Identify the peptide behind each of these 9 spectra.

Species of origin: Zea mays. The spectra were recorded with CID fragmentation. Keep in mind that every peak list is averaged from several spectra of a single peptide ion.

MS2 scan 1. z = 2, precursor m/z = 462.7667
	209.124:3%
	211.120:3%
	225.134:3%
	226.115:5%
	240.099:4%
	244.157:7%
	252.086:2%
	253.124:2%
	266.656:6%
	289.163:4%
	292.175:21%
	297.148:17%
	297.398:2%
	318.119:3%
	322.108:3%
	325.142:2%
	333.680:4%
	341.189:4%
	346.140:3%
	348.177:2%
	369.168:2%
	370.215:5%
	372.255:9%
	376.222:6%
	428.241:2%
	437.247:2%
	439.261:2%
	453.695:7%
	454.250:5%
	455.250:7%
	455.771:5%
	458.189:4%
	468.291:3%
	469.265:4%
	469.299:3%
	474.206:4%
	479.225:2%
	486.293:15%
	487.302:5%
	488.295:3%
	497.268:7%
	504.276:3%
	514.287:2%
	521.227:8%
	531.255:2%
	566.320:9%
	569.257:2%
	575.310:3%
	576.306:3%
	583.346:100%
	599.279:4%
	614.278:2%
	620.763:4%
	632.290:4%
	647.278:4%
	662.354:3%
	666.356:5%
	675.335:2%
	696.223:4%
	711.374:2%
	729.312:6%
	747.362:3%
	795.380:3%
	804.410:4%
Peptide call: QGGVPNKPK
P(correct): 0.99
Alternatives: none close
PTMs: none
Fragment ions:
	209.124:3% [?]
	211.120:3% [?]
	225.134:3% [?]
	226.115:5% [?]
	240.099:4% [?]
	244.157:7% [y2]
	252.086:2% [?]
	253.124:2% [?]
	266.656:6% [?]
	289.163:4% [?]
	292.175:21% [y5++]
	297.148:17% [?]
	297.398:2% [?]
	318.119:3% [?]
	322.108:3% [?]
	325.142:2% [b4-NH3]
	333.680:4% [?]
	341.189:4% [b7++]
	346.140:3% [?]
	348.177:2% [?]
	369.168:2% [?]
	370.215:5% [y7++]
	372.255:9% [y3]
	376.222:6% [?]
	428.241:2% [?]
	437.247:2% [internal-PNKP]
	439.261:2% [internal-VPNK]
	453.695:7% [?]
	454.250:5% [parent-NH3++]
	455.250:7% [?]
	455.771:5% [?]
	458.189:4% [?]
	468.291:3% [?]
	469.265:4% [y4-NH3]
	469.299:3% [?]
	474.206:4% [?]
	479.225:2% [?]
	486.293:15% [y4]
	487.302:5% [y4 M+1]
	488.295:3% [?]
	497.268:7% [?]
	504.276:3% [?]
	514.287:2% [?]
	521.227:8% [?]
	531.255:2% [?]
	566.320:9% [y5-NH3]
	569.257:2% [?]
	575.310:3% [?]
	576.306:3% [?]
	583.346:100% [y5]
	599.279:4% [?]
	614.278:2% [?]
	620.763:4% [?]
	632.290:4% [?]
	647.278:4% [?]
	662.354:3% [?]
	666.356:5% [?]
	675.335:2% [?]
	696.223:4% [?]
	711.374:2% [?]
	729.312:6% [?]
	747.362:3% [?]
	795.380:3% [?]
	804.410:4% [?]

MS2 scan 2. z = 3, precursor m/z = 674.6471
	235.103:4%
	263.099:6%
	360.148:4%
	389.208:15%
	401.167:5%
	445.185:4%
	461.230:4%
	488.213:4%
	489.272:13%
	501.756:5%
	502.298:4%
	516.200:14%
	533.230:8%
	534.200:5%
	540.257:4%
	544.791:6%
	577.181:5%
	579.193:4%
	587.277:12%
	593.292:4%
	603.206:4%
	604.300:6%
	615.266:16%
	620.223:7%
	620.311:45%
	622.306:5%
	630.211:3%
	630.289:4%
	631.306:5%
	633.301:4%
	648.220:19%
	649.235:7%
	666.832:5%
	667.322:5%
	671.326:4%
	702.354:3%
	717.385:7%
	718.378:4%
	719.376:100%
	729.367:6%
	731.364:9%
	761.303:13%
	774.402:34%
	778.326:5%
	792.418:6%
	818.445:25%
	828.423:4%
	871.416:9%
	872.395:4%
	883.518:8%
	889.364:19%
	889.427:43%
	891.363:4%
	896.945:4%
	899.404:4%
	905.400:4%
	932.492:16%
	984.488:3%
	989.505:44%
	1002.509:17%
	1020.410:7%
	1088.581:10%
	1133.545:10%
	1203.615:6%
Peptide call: SC(+57.02)AEEAIQMLN(+0.98)GSQIGGQK
P(correct): 0.99
Alternatives: none close
PTMs: carbamidomethylation on C2 and deamidation on N11
Fragment ions:
	235.103:4% [?]
	263.099:6% [?]
	360.148:4% [internal-MLN(+0.98)]
	389.208:15% [y4]
	401.167:5% [internal-AEEA]
	445.185:4% [?]
	461.230:4% [?]
	488.213:4% [internal-QMLN(+0.98)]
	489.272:13% [?]
	501.756:5% [y10++]
	502.298:4% [y5]
	516.200:14% [?]
	533.230:8% [?]
	534.200:5% [?]
	540.257:4% [?]
	544.791:6% [?]
	577.181:5% [b5]
	579.193:4% [?]
	587.277:12% [?]
	593.292:4% [?]
	603.206:4% [?]
	604.300:6% [?]
	615.266:16% [?]
	620.223:7% [a6]
	620.311:45% [?]
	622.306:5% [y12-H2O++]
	630.211:3% [b6-H2O]
	630.289:4% [?]
	631.306:5% [y12++]
	633.301:4% [?]
	648.220:19% [b6]
	649.235:7% [?]
	666.832:5% [?]
	667.322:5% [?]
	671.326:4% [?]
	702.354:3% [?]
	717.385:7% [y7]
	718.378:4% [y7 M+1]
	719.376:100% [?]
	729.367:6% [?]
	731.364:9% [?]
	761.303:13% [b7]
	774.402:34% [y8]
	778.326:5% [?]
	792.418:6% [?]
	818.445:25% [?]
	828.423:4% [?]
	871.416:9% [y9-H2O]
	872.395:4% [y9-NH3]
	883.518:8% [?]
	889.364:19% [b8]
	889.427:43% [y9]
	891.363:4% [?]
	896.945:4% [?]
	899.404:4% [?]
	905.400:4% [?]
	932.492:16% [?]
	984.488:3% [y10-H2O]
	989.505:44% [?]
	1002.509:17% [y10]
	1020.410:7% [b9]
	1088.581:10% [?]
	1133.545:10% [y11]
	1203.615:6% [?]

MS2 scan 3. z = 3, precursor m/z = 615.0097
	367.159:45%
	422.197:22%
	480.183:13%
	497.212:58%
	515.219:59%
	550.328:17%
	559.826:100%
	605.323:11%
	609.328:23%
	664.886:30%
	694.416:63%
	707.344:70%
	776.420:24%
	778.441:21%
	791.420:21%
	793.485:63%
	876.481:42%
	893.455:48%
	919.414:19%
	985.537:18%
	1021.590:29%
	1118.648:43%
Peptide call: QGPTMPLPDLVTIHVPK
P(correct): 0.90
Alternatives: none close
PTMs: none
Fragment ions:
	367.159:45% [b4-NH3]
	422.197:22% [?]
	480.183:13% [?]
	497.212:58% [b5-H2O]
	515.219:59% [b5]
	550.328:17% [?]
	559.826:100% [y10++]
	605.323:11% [?]
	609.328:23% [parent-NH3+++]
	664.886:30% [y12++]
	694.416:63% [y6]
	707.344:70% [b7-H2O]
	776.420:24% [?]
	778.441:21% [?]
	791.420:21% [b15-H2O++]
	793.485:63% [y7]
	876.481:42% [?]
	893.455:48% [?]
	919.414:19% [b9-H2O]
	985.537:18% [?]
	1021.590:29% [y9]
	1118.648:43% [y10]

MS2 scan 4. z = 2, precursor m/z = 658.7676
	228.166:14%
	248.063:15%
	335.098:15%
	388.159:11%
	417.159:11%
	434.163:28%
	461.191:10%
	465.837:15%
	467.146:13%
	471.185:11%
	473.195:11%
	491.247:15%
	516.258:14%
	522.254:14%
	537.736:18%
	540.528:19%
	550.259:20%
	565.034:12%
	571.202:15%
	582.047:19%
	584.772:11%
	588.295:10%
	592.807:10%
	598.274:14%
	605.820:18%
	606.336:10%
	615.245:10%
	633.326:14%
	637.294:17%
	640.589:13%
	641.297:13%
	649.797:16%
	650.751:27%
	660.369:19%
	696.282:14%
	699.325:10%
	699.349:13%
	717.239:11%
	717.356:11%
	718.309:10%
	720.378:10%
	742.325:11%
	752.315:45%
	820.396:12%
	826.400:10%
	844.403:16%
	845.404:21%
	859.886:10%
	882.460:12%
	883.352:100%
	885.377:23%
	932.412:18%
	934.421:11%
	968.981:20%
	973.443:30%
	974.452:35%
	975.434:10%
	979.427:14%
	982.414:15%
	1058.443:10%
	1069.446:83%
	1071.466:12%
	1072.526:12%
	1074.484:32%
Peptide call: SC(+57.02)SVMDSSMANK
P(correct): 0.99
Alternatives: none close
PTMs: carbamidomethylation on C2
Fragment ions:
	228.166:14% [?]
	248.063:15% [b2]
	335.098:15% [b3]
	388.159:11% [?]
	417.159:11% [?]
	434.163:28% [b4]
	461.191:10% [?]
	465.837:15% [?]
	467.146:13% [?]
	471.185:11% [?]
	473.195:11% [?]
	491.247:15% [?]
	516.258:14% [?]
	522.254:14% [?]
	537.736:18% [?]
	540.528:19% [?]
	550.259:20% [y5]
	565.034:12% [?]
	571.202:15% [?]
	582.047:19% [?]
	584.772:11% [?]
	588.295:10% [?]
	592.807:10% [?]
	598.274:14% [?]
	605.820:18% [?]
	606.336:10% [?]
	615.245:10% [y11++]
	633.326:14% [?]
	637.294:17% [y6]
	640.589:13% [?]
	641.297:13% [?]
	649.797:16% [?]
	650.751:27% [?]
	660.369:19% [?]
	696.282:14% [?]
	699.325:10% [?]
	699.349:13% [?]
	717.239:11% [?]
	717.356:11% [?]
	718.309:10% [?]
	720.378:10% [?]
	742.325:11% [?]
	752.315:45% [y7]
	820.396:12% [?]
	826.400:10% [?]
	844.403:16% [?]
	845.404:21% [?]
	859.886:10% [?]
	882.460:12% [?]
	883.352:100% [y8]
	885.377:23% [?]
	932.412:18% [?]
	934.421:11% [?]
	968.981:20% [?]
	973.443:30% [?]
	974.452:35% [?]
	975.434:10% [?]
	979.427:14% [?]
	982.414:15% [y9]
	1058.443:10% [?]
	1069.446:83% [y10]
	1071.466:12% [?]
	1072.526:12% [?]
	1074.484:32% [?]

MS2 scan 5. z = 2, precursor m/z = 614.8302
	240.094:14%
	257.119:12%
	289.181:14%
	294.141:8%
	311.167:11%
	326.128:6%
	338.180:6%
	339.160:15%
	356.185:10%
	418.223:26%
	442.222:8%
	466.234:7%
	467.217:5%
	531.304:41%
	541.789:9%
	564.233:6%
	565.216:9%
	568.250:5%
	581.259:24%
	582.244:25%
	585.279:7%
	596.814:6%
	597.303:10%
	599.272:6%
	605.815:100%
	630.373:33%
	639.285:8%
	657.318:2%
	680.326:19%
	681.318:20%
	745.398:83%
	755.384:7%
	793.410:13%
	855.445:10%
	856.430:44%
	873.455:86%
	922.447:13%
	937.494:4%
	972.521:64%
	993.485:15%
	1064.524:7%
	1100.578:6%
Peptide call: QQVQDVLEAAK
P(correct): 0.99
Alternatives: none close
PTMs: none
Fragment ions:
	240.094:14% [b2-NH3]
	257.119:12% [b2]
	289.181:14% [y3]
	294.141:8% [?]
	311.167:11% [?]
	326.128:6% [?]
	338.180:6% [b3-H2O]
	339.160:15% [b3-NH3]
	356.185:10% [b3]
	418.223:26% [y4]
	442.222:8% [internal-VQDV]
	466.234:7% [b4-H2O]
	467.217:5% [b4-NH3]
	531.304:41% [y5]
	541.789:9% [y10-H2O++]
	564.233:6% [?]
	565.216:9% [?]
	568.250:5% [?]
	581.259:24% [b5-H2O]
	582.244:25% [b5-NH3]
	585.279:7% [?]
	596.814:6% [?]
	597.303:10% [?]
	599.272:6% [b5]
	605.815:100% [parent-H2O++]
	630.373:33% [y6]
	639.285:8% [?]
	657.318:2% [?]
	680.326:19% [b6-H2O]
	681.318:20% [b6-NH3]
	745.398:83% [y7]
	755.384:7% [?]
	793.410:13% [b7-H2O]
	855.445:10% [y8-H2O]
	856.430:44% [y8-NH3]
	873.455:86% [y8]
	922.447:13% [b8-H2O]
	937.494:4% [?]
	972.521:64% [y9]
	993.485:15% [b9-H2O]
	1064.524:7% [b10-H2O]
	1100.578:6% [y10]

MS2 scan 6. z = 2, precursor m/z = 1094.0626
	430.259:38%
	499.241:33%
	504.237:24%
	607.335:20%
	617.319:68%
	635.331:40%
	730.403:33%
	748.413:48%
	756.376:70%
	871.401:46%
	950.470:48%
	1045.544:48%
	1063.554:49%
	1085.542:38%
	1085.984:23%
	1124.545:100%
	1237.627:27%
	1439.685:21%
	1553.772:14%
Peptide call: TFVSSILN(+0.98)SLPGVDPNDPSVK
P(correct): 0.90
Alternatives: none close
PTMs: deamidation on N8
Fragment ions:
	430.259:38% [y4]
	499.241:33% [?]
	504.237:24% [b5-H2O]
	607.335:20% [a6]
	617.319:68% [b6-H2O]
	635.331:40% [b6]
	730.403:33% [b7-H2O]
	748.413:48% [b7]
	756.376:70% [y7]
	871.401:46% [y8]
	950.470:48% [b9]
	1045.544:48% [b10-H2O]
	1063.554:49% [b10]
	1085.542:38% [parent-NH3++]
	1085.984:23% [?]
	1124.545:100% [y11]
	1237.627:27% [y12]
	1439.685:21% [y14]
	1553.772:14% [?]

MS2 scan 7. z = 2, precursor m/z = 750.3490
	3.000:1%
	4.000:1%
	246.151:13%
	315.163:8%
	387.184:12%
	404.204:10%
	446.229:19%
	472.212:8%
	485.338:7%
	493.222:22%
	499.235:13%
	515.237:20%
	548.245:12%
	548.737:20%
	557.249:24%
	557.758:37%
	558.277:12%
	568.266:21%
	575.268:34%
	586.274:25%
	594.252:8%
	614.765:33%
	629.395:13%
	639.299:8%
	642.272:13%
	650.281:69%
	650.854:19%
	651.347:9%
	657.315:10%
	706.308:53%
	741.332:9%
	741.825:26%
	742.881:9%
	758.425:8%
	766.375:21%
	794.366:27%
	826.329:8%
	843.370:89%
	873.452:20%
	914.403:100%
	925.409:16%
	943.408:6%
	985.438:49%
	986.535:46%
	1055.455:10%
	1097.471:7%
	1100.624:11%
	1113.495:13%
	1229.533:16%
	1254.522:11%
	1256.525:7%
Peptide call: SLADQAAHMEAEAR
P(correct): 0.99
Alternatives: none close
PTMs: none
Fragment ions:
	3.000:1% [?]
	4.000:1% [?]
	246.151:13% [y2]
	315.163:8% [?]
	387.184:12% [b4]
	404.204:10% [?]
	446.229:19% [y4]
	472.212:8% [?]
	485.338:7% [?]
	493.222:22% [y9++]
	499.235:13% [?]
	515.237:20% [b5]
	548.245:12% [y10-H2O++]
	548.737:20% [y10-NH3++]
	557.249:24% [y10++]
	557.758:37% [?]
	558.277:12% [a6]
	568.266:21% [b6-H2O]
	575.268:34% [y5]
	586.274:25% [b6]
	594.252:8% [?]
	614.765:33% [y11++]
	629.395:13% [?]
	639.299:8% [b7-H2O]
	642.272:13% [?]
	650.281:69% [y12++]
	650.854:19% [?]
	651.347:9% [?]
	657.315:10% [b7]
	706.308:53% [y6]
	741.332:9% [parent-H2O++]
	741.825:26% [parent-NH3++]
	742.881:9% [?]
	758.425:8% [?]
	766.375:21% [a8]
	794.366:27% [b8]
	826.329:8% [y7-NH3]
	843.370:89% [y7]
	873.452:20% [?]
	914.403:100% [y8]
	925.409:16% [b9]
	943.408:6% [?]
	985.438:49% [y9]
	986.535:46% [?]
	1055.455:10% [?]
	1097.471:7% [?]
	1100.624:11% [?]
	1113.495:13% [y10]
	1229.533:16% [?]
	1254.522:11% [b12]
	1256.525:7% [?]

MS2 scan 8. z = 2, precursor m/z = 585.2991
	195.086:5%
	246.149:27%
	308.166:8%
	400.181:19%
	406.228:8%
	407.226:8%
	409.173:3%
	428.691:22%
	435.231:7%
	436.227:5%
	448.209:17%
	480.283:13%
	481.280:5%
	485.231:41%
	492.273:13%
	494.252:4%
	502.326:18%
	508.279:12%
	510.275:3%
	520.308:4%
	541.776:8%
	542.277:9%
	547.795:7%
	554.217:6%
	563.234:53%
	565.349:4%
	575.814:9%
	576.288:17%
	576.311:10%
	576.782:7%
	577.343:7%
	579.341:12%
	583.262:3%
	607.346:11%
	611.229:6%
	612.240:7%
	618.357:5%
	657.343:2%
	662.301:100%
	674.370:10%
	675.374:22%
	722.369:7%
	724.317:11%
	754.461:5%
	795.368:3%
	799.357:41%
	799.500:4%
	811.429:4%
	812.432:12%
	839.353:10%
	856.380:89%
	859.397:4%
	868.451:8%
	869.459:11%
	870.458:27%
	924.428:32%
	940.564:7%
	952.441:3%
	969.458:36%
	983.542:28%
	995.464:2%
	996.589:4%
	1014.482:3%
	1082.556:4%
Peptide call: SLLGHVDSDAR
P(correct): 0.99
Alternatives: none close
PTMs: none
Fragment ions:
	195.086:5% [internal-GH]
	246.149:27% [y2]
	308.166:8% [internal-LGH]
	400.181:19% [y7++]
	406.228:8% [?]
	407.226:8% [?]
	409.173:3% [internal-GHVD]
	428.691:22% [y8++]
	435.231:7% [?]
	436.227:5% [?]
	448.209:17% [y4]
	480.283:13% [a5]
	481.280:5% [a5 M+1]
	485.231:41% [y9++]
	492.273:13% [?]
	494.252:4% [?]
	502.326:18% [?]
	508.279:12% [b5]
	510.275:3% [?]
	520.308:4% [?]
	541.776:8% [y10++]
	542.277:9% [y10++ M+1]
	547.795:7% [?]
	554.217:6% [?]
	563.234:53% [y5]
	565.349:4% [?]
	575.814:9% [?]
	576.288:17% [parent-H2O++]
	576.311:10% [?]
	576.782:7% [parent-NH3++]
	577.343:7% [?]
	579.341:12% [?]
	583.262:3% [?]
	607.346:11% [b6]
	611.229:6% [?]
	612.240:7% [?]
	618.357:5% [?]
	657.343:2% [?]
	662.301:100% [y6]
	674.370:10% [?]
	675.374:22% [?]
	722.369:7% [b7]
	724.317:11% [?]
	754.461:5% [?]
	795.368:3% [?]
	799.357:41% [y7]
	799.500:4% [?]
	811.429:4% [?]
	812.432:12% [?]
	839.353:10% [y8-NH3]
	856.380:89% [y8]
	859.397:4% [?]
	868.451:8% [?]
	869.459:11% [?]
	870.458:27% [?]
	924.428:32% [b9]
	940.564:7% [?]
	952.441:3% [y9-NH3]
	969.458:36% [y9]
	983.542:28% [?]
	995.464:2% [b10]
	996.589:4% [?]
	1014.482:3% [?]
	1082.556:4% [?]

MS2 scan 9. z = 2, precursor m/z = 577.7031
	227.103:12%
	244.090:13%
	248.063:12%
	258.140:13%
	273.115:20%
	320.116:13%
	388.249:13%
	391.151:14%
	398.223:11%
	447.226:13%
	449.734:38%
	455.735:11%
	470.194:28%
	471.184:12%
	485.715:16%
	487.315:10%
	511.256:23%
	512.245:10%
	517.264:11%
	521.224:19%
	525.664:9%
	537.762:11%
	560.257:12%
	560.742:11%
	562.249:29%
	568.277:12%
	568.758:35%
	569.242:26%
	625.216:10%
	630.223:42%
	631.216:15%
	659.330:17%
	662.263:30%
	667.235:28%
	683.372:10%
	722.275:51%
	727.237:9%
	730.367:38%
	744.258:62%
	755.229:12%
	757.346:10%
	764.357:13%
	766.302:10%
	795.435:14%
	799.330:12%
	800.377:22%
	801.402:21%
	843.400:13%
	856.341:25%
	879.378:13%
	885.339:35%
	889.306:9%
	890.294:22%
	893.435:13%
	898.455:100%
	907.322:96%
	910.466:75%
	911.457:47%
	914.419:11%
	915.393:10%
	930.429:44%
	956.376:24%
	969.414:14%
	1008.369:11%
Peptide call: SC(+57.02)YNC(+57.02)GEAGH
P(correct): 0.90
Alternatives: none close
PTMs: carbamidomethylation on C2 and carbamidomethylation on C5
Fragment ions:
	227.103:12% [?]
	244.090:13% [?]
	248.063:12% [b2]
	258.140:13% [?]
	273.115:20% [?]
	320.116:13% [?]
	388.249:13% [?]
	391.151:14% [?]
	398.223:11% [?]
	447.226:13% [?]
	449.734:38% [?]
	455.735:11% [?]
	470.194:28% [y5]
	471.184:12% [?]
	485.715:16% [?]
	487.315:10% [?]
	511.256:23% [?]
	512.245:10% [?]
	517.264:11% [?]
	521.224:19% [?]
	525.664:9% [y9-NH3++]
	537.762:11% [?]
	560.257:12% [?]
	560.742:11% [?]
	562.249:29% [?]
	568.277:12% [?]
	568.758:35% [?]
	569.242:26% [?]
	625.216:10% [?]
	630.223:42% [y6]
	631.216:15% [y6 M+1]
	659.330:17% [?]
	662.263:30% [?]
	667.235:28% [?]
	683.372:10% [?]
	722.275:51% [?]
	727.237:9% [y7-NH3]
	730.367:38% [?]
	744.258:62% [y7]
	755.229:12% [?]
	757.346:10% [?]
	764.357:13% [?]
	766.302:10% [?]
	795.435:14% [?]
	799.330:12% [?]
	800.377:22% [?]
	801.402:21% [?]
	843.400:13% [?]
	856.341:25% [?]
	879.378:13% [?]
	885.339:35% [?]
	889.306:9% [y8-H2O]
	890.294:22% [y8-NH3]
	893.435:13% [?]
	898.455:100% [?]
	907.322:96% [y8]
	910.466:75% [?]
	911.457:47% [?]
	914.419:11% [?]
	915.393:10% [?]
	930.429:44% [?]
	956.376:24% [?]
	969.414:14% [?]
	1008.369:11% [?]